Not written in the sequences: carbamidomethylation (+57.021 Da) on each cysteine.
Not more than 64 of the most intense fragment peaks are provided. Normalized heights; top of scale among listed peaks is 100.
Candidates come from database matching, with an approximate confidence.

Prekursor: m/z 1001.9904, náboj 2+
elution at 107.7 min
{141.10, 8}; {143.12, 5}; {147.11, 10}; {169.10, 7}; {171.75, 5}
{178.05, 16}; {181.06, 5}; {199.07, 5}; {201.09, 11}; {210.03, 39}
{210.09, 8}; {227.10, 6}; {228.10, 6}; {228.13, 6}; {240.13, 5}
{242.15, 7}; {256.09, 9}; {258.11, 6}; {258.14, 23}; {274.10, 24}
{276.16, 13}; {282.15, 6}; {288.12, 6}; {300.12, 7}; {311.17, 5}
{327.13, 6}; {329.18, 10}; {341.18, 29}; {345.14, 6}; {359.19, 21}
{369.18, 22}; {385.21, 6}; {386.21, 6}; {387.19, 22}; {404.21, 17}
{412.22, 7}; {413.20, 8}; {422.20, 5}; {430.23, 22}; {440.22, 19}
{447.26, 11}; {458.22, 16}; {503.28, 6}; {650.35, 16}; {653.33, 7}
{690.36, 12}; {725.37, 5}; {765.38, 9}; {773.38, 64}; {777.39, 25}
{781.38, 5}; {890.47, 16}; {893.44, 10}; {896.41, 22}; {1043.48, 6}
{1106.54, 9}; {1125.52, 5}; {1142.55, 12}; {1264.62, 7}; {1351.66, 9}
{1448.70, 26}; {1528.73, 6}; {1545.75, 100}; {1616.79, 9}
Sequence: ESGLAPPSSANVQDFVQEK
P(correct): 99%
Precursor error: +0.9 ppm
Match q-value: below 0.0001
Protein: Uncharacterized protein (LtaPh_2300700, A0A640KLT2)
Labelled peaks:
147.11  y1 +K
276.16  y2 +E
404.21  y3 +Q
503.28  y4 +V
650.35  y5 +F
765.38  y6 +D
893.44  y7 +Q
1106.54  y9 +NV
1264.62  y11 +SA
1351.66  y12 +S
1448.70  y13 +P
1545.75  y14 +P
773.38  y14++
1616.79  y15 +A
274.10  b3 +ESG
387.19  b4 +L
458.22  b5 +A
258.14  y2-H2O
386.21  y3-H2O
1528.73  y14-NH3
199.07  b2-H2O
256.09  b3-H2O
369.18  b4-H2O
440.22  b5-H2O
359.19  a4
430.23  a5
141.10  internal-AP-CO
169.10  internal-AP
228.13  internal-VQ
242.15  internal-GLA
258.11  internal-QE
282.15  internal-PPS
329.18  internal-SGLA

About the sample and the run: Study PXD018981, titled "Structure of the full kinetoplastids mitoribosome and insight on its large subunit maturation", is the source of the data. Organisms in this study: Leishmania tarentolae and Trypanosoma cruzi cruzi. The digestion used trypsin. Acquisition details: instrument Q Exactive, fragmentation HCD.